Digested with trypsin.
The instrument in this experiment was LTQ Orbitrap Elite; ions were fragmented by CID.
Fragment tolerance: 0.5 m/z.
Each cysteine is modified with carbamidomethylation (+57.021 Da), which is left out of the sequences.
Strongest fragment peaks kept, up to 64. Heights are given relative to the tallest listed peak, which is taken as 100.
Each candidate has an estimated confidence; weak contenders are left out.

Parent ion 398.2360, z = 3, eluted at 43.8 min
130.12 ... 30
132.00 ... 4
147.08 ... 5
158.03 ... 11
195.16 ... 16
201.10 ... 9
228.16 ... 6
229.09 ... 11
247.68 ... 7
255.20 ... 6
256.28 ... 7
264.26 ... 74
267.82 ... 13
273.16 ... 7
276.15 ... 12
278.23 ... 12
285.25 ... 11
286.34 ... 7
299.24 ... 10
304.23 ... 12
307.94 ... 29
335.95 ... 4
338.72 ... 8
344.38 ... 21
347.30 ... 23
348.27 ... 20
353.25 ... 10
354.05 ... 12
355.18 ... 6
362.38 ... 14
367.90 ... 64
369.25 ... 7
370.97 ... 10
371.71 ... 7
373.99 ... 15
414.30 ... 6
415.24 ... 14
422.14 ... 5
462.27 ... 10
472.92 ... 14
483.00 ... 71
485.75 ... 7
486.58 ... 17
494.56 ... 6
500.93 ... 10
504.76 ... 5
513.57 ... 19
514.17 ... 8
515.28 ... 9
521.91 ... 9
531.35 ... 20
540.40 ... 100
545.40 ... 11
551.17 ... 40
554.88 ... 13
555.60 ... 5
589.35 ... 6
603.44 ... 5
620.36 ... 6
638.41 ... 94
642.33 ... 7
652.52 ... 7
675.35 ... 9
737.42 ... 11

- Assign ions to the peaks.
  - 147.08: y1
- 201.10: a2
- 229.09: b2
- 247.68: y4^2
- 276.15: y5^2
- 278.23: b5^2
- 347.30: y3
- 369.25: y7^2
- 483.00: y9^2
- 540.40: y10^2
- 551.17: y5
- 638.41: y6
- 642.33: b6
- 737.42: y7

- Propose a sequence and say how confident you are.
  LDKVVSGFSLK [confident, 99%]

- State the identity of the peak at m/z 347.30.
  The ion y3 gives the peak at m/z 347.30; it corresponds to the last 3 residues (SLK), charge 1+.